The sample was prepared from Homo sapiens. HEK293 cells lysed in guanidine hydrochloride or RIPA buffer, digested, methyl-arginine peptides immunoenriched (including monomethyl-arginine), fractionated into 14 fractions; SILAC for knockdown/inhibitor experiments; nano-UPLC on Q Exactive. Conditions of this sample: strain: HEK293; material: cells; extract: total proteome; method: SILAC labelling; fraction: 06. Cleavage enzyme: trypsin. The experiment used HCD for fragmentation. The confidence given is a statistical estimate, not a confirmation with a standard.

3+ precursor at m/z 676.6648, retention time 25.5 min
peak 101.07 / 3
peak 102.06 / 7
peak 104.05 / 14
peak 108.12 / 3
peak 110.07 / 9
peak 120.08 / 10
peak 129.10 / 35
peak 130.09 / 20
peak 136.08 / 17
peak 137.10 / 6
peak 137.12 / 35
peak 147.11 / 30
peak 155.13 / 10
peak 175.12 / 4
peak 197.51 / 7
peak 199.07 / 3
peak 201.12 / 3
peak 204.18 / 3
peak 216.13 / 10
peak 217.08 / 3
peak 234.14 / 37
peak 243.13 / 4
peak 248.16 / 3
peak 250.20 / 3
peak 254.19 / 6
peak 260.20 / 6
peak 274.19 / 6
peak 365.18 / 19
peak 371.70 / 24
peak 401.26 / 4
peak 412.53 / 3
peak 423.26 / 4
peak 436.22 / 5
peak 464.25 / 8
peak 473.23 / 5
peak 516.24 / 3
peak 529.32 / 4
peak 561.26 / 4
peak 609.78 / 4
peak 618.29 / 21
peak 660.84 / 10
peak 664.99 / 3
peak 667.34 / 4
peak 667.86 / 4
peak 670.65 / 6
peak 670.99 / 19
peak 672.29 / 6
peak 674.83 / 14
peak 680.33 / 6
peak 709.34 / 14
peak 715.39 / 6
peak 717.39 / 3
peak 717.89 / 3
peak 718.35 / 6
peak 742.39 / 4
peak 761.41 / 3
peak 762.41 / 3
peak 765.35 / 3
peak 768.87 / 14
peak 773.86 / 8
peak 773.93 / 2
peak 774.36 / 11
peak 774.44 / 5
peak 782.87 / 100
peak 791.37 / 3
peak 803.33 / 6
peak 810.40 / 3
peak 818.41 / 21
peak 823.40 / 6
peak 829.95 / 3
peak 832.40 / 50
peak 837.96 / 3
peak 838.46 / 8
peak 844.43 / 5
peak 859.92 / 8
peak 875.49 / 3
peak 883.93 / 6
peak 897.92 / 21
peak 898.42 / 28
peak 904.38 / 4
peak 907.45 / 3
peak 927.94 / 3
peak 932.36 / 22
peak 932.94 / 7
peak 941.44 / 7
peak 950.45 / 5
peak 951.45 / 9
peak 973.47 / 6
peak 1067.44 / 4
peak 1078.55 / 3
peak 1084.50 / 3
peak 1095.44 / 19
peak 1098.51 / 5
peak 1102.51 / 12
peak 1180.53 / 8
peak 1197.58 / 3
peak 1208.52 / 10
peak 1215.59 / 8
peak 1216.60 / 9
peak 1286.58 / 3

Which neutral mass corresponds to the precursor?
2026.973 Da, i.e. (m/z − 1.00728) × 3.

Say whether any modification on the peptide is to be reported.
None to report.

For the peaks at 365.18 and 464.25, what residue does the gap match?
gap=99.07; residue=valine (V); residue mass=99.07

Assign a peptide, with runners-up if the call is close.
KRGREDESYNISEVMSK (high)

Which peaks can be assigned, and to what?
147.11  y1 +K
234.14  y2 +S
365.18  y3 +M
464.25  y4 +V
680.33  y6 +SE
907.45  y8 +NI
1286.58  y11 +ESY
950.45  y16 2+
742.39  b6
371.70  b6 2+
436.22  b7 2+ +E
561.26  b9 2+ +SY
618.29  b10 2+ +N
674.83  b11 2+ +I
718.35  b12 2+ +S
782.87  b13 2+ +E
832.40  b14 2+ +V
897.92  b15 2+ +M
941.44  b16 2+ +S
129.10  y1-H2O
130.09  y1-NH3
216.13  y2-H2O
609.78  b10-NH3 2+
709.34  b12-H2O 2+
773.86  b13-H2O 2+
774.36  b13-NH3 2+
823.40  b14-H2O 2+
670.99  prec-NH3 3+
199.07  int(ES-H2O)
201.12  int(IS)
217.08  int(ES)
102.06  Imm-E
104.05  Imm-M
136.08  Imm-Y
898.42  b15 2+ isotope

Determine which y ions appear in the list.
y1, y2, y3, y4, y6, y8, y11 and y16.

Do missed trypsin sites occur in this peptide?
The chain stayed uncut after K1, R2 and R4, which makes 3.

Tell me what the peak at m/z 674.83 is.
The ion b11 2+ accounts for m/z 674.83: the first 11 residues (KRGREDESYNI), charge 2+.

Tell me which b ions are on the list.
b6, b7, b9, b10, b11, b12, b13, b14, b15 and b16.